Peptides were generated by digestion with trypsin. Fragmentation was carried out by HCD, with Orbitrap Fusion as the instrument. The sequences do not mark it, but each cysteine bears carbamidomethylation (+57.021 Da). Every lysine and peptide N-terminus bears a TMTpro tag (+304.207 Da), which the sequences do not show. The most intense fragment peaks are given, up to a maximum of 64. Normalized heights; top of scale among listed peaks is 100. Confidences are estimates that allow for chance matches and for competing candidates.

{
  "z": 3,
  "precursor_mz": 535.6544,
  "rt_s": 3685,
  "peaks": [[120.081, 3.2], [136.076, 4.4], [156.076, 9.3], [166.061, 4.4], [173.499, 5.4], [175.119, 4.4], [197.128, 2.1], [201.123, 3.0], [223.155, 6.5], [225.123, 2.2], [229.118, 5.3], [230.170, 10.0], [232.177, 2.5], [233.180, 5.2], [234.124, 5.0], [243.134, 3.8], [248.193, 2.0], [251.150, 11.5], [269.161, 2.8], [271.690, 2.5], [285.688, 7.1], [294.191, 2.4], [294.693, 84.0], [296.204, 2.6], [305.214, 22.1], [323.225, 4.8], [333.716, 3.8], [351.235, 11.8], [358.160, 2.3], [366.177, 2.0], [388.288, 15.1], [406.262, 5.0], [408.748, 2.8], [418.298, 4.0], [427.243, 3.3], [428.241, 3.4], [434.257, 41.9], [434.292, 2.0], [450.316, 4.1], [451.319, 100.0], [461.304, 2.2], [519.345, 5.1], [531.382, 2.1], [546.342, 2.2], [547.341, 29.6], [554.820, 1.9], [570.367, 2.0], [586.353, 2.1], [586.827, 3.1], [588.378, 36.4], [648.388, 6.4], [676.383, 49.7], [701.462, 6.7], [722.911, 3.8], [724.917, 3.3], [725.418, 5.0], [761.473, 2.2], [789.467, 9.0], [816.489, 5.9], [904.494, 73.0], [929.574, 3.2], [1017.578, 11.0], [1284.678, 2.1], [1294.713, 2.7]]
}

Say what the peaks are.
y1 451.32 | y2^2+ 294.69 | b5 904.49 | b3 676.38 | b1 434.26 | y2 588.38 | b2 547.34 | intact tag 305.21 | y3^2+ 351.24 | internal-LH 251.15 | b6 1017.58 | b4 789.47 | y3 701.46 | internal-LH-CO 223.16 | a3 648.39 | y4 816.49 | internal-LD 229.12 | a2 519.35 | a1 406.26 | internal-IE 243.13 | y5 929.57 | internal-LD-CO 201.12 | y4^2+ 408.75 | internal-ELD 358.16 | internal-IE-H2O 225.12 | a4 761.47 | y7^2+ 586.35 | internal-DLH 366.18 | y1-NH3 434.29 | y2-H2O 570.37

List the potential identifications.
EIELDLHK
Probability: 0.99

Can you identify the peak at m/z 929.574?
The m/z 929.574 peak is y5, meaning the last 5 residues (LDLHK), charge 1+.

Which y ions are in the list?
y1, y2, y3, y4, y5 and y7.

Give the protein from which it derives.
Trichoplein keratin filament-binding protein (Tchp, D3ZY42), residues 153 to 160.